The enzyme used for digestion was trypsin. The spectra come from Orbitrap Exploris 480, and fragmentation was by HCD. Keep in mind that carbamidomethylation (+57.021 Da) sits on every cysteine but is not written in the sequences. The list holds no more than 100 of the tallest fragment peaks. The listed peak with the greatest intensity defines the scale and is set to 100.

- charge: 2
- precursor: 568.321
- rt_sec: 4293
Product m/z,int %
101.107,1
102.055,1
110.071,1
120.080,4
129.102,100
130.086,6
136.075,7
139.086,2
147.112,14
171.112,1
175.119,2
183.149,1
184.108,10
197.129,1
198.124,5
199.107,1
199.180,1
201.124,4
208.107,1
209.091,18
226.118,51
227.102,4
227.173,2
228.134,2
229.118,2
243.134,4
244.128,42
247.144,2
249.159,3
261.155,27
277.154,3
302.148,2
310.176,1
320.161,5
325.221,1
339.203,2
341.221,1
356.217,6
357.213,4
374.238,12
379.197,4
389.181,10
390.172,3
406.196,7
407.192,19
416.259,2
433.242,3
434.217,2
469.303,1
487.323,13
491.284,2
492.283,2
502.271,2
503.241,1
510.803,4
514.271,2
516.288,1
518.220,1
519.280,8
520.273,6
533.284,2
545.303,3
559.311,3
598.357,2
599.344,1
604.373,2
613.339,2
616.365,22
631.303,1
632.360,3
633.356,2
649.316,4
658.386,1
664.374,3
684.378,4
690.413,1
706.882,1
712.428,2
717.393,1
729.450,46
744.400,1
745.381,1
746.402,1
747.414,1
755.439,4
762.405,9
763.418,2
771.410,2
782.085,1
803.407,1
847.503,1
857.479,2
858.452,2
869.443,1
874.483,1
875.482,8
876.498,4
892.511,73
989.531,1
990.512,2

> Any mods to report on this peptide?
The answer is no.

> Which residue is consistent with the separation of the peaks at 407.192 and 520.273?
The observed gap, 113.081, agrees with the residue mass of leucine or isoleucine (L/I), 113.084.

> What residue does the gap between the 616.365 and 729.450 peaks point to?
The spacing of 113.085 matches leucine or isoleucine (L/I), whose residue mass is 113.084.

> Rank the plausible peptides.
1. DKYLELLNK, 99%

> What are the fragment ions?
129.102 [y1-H2O], 892.511 [y7], 226.118 [b2-H2O], 729.450 [y6], 244.128 [b2], 261.155 [y2], 616.365 [y5], 407.192 [b3], 147.112 [y1], 487.323 [y4], 374.238 [y3], 389.181 [b3-H2O], 762.405 [b6], 519.280 [int(YLEL)], 875.482 [b7], 136.075 [immonium Y], 406.196 [int(YLE)], 520.273 [b4], 130.086 [y1-NH3], 356.217 [int(LEL)], 379.197 [a3], 510.803 [y8++], 243.134 [int(LE)], 227.102 [b2-NH3], 649.316 [b5], 357.213 [y3-NH3], 277.154 [int(YL)], 249.159 [int(YL-CO)], 559.311 [precursor-H2O++], 492.283 [a4], 712.428 [y6-NH3], 228.134 [int(LN)], 857.479 [b7-H2O], 858.452 [b7-NH3], 598.357 [y5-H2O], 227.173 [int(LL)], 469.303 [int(LELL)], 599.344 [y5-NH3], 745.381 [b6-NH3], 101.107 [immonium K], 199.180 [int(LL-CO)], 102.055 [immonium E], 989.531 [b8], 631.303 [b5-H2O]
Looks chimeric with: VEGM[+15.9949]RPYTPLELAGR (3+), giving 175.119 [y1], 229.118 [b2], 416.259 [y4], 545.303 [y5], 658.386 [y6], 755.439 [y7]